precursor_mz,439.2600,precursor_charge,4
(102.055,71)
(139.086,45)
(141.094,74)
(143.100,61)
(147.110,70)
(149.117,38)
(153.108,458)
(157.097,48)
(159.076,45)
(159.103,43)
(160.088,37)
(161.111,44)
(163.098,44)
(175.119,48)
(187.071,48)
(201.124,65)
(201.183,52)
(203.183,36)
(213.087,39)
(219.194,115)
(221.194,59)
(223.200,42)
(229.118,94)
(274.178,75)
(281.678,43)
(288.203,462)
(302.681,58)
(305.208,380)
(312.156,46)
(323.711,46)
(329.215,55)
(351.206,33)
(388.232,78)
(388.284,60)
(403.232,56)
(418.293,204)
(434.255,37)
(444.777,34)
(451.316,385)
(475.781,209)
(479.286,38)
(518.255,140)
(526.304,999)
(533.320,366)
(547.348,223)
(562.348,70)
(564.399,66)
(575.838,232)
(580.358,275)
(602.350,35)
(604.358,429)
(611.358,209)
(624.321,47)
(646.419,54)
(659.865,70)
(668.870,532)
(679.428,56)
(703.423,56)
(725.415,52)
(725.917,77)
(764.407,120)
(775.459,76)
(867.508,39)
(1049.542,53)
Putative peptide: [iTRAQ8plex]-IDAVTK[iTRAQ8plex]DDIR
How sure: 99%
Elemental formula: C62[13C]14H132N20[15N]2O24 | Error: -4.9 ppm | Bond coverage: 9 of 9 | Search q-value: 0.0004 | Species: Phaeodactylum tricornutum
Interpreted peaks:
159.076 internal DA-CO
175.119 y1
187.071 internal DA
201.124 internal VT
229.118 internal DI
288.203 y2
351.206 y6³⁺
403.232 y3
418.293 b1
475.781 y5²⁺
518.255 y4
526.304 y6²⁺
533.320 b2
575.838 y7²⁺
602.350 y8-H2O²⁺
604.358 b3
611.358 y8²⁺
659.865 y9-H2O²⁺
668.870 y9²⁺
703.423 b4
764.407 internal TK[iTRAQ8plex]DD

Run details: The biological material was derived from Phaeodactylum tricornutum. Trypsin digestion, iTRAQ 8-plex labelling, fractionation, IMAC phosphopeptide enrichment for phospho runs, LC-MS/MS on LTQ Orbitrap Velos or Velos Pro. Experimental condition: material: cells. Digestion was done with trypsin. The mass spectrometer was LTQ Orbitrap Velos.